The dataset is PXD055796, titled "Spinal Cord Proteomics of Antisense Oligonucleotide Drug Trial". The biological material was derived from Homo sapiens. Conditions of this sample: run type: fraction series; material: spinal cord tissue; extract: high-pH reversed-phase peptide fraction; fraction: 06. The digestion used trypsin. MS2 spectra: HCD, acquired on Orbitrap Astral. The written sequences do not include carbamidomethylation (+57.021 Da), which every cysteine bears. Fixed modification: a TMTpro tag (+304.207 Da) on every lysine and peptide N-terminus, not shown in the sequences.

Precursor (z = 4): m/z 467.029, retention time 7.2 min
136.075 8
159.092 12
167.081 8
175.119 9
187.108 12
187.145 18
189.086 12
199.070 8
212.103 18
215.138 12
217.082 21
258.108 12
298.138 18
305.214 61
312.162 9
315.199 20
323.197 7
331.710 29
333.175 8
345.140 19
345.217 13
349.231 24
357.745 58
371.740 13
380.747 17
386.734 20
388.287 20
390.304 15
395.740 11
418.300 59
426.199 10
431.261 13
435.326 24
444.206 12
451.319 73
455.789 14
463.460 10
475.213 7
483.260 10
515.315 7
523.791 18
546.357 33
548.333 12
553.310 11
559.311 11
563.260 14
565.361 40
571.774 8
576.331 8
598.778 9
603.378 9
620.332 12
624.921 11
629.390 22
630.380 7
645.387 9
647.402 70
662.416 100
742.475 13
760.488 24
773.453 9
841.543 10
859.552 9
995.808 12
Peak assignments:
- y1, 451.32
- y2, 565.36
- y3, 662.42
- y3++, 331.71
- y4++, 395.74
- y7++, 553.31
- b1, 418.30
- b2, 546.36
- b3, 647.40
- b4, 760.49
- b5, 859.55
- y2-NH3, 548.33
- y3-NH3, 645.39
- y3-NH3++, 323.20
- y4-NH3, 773.45
- b3-H2O, 629.39
- b3-NH3, 630.38
- b4-H2O, 742.48
- b5-H2O, 841.54
- a1, 390.30
- VS internal, 187.11
- TL-CO internal, 187.15
- SE-CO internal, 189.09
- SE-H2O internal, 199.07
- PN internal, 212.10
- TL internal, 215.14
- SE internal, 217.08
- EQ internal, 258.11
- SEQ internal, 345.14
- VSEQ internal, 444.21
- whole tag, 305.21
Peptide: LQTLVSEQPNK
Probability: 99%
Lower-ranked matches: none found
Explained intensity: 62%
Cleavages seen: 9 of 10
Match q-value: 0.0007
Protein: Kinectin (KTN1, Q86UP2)
Protein positions: 717-727
Organism: Homo sapiens